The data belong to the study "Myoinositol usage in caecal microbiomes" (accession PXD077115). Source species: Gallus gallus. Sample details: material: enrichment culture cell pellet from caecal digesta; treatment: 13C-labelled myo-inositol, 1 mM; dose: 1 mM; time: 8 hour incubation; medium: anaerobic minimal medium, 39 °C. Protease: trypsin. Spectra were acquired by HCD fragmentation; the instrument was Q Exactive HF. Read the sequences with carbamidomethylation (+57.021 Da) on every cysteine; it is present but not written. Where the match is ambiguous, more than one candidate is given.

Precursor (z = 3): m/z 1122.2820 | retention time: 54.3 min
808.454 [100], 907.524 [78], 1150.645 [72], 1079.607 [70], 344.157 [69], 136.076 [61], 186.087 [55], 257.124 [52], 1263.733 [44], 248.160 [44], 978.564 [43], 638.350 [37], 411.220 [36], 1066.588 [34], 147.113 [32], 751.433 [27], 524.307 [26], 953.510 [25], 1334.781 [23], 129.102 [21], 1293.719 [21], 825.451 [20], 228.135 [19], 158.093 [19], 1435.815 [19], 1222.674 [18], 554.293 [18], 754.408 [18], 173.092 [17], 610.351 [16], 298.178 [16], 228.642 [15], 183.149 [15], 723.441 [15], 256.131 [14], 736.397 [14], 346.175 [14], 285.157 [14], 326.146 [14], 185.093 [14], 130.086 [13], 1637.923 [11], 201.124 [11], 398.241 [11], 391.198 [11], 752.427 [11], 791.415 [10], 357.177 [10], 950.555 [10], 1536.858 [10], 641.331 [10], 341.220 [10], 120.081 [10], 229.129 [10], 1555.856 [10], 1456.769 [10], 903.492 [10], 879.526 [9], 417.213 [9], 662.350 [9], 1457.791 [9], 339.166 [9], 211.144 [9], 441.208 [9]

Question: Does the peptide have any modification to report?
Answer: The answer is no.

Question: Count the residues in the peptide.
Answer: It has 34 residues.

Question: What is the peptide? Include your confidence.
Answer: NAASPISLAQIGVAYVTATTTALATAVGLNLYTK
Conf.: 0.99

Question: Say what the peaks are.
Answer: 129.102 = y1-H2O | 130.086 = y1-NH3 | 136.076 = imm(Y) | 147.113 = y1 | 158.093 = a2 | 173.092 = internal TA | 183.149 = internal PI-CO | 185.093 = internal SP | 186.087 = b2 | 201.124 = internal IS | 211.144 = internal PI | 228.135 = internal LN | 229.129 = a3 | 248.160 = y2 | 256.131 = internal ASP | 257.124 = b3 | 285.157 = internal GLN | 298.178 = internal SPI | 326.146 = b4-H2O | 341.220 = internal LNL | 344.157 = b4 | 391.198 = internal NLY | 398.241 = internal QIGV | 411.220 = y3 | 441.208 = b5 | 524.307 = y4 | 554.293 = b6 | 610.351 = internal PISLAQ | 638.350 = y5 | 641.331 = b7 | 736.397 = b8-H2O | 751.433 = y6 | 754.408 = b8 | 808.454 = y7 | 825.451 = b9 | 907.524 = y8 | 953.510 = b10 | 978.564 = y9 | 1066.588 = b11 | 1079.607 = y10 | 1150.645 = y11 | 1222.674 = b13 | 1263.733 = y12 | 1293.719 = b14 | 1435.815 = y14 | 1456.769 = b15 | 1536.858 = y15 | 1555.856 = b16 | 1637.923 = y16

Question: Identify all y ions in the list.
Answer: y1, y2, y3, y4, y5, y6, y7, y8, y9, y10, y11, y12, y14, y15 and y16.

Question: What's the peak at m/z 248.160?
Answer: m/z 248.160 is assigned as y2, that is, the last 2 residues (TK), charge 1+.

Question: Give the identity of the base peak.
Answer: m/z 808.454 is labelled y7, which refers to the last 7 residues (GLNLYTK), charge 1+.